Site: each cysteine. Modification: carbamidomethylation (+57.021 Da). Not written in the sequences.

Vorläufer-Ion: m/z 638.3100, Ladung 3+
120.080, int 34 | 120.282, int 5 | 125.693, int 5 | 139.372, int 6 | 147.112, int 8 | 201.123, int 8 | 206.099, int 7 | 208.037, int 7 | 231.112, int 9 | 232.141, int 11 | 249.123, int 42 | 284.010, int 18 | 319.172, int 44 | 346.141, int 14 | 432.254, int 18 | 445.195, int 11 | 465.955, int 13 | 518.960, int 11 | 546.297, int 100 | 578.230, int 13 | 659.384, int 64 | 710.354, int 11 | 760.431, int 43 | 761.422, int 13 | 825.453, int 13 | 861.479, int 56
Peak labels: 232.141 = y2; 319.172 = y3; 432.254 = y4; 546.297 = y5; 659.384 = y6; 760.431 = y7; 861.479 = y8; 346.141 = b3-H2O; 578.230 = b5-H2O; 249.123 = a2; 201.123 = internal IS; 445.195 = internal TDID; 120.080 = imm(F)
Assignment: EFSMTDIDLTTLNISGR
Probability correct: 0.90
PTMs: none | Elemental formula: C81H133N21O30S | Calculated monoisotopic mass: 1911.9248 Da | Precursor error: -8.7 ppm | Share of listed intensity explained: 78% | Cleavages seen: 7 of 16 | Protein: GA-binding protein alpha chain (GABPA, Q06546) | Residues: 204-220

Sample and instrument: The sample is from Homo sapiens. The protease used was trypsin. The fragmentation method was HCD.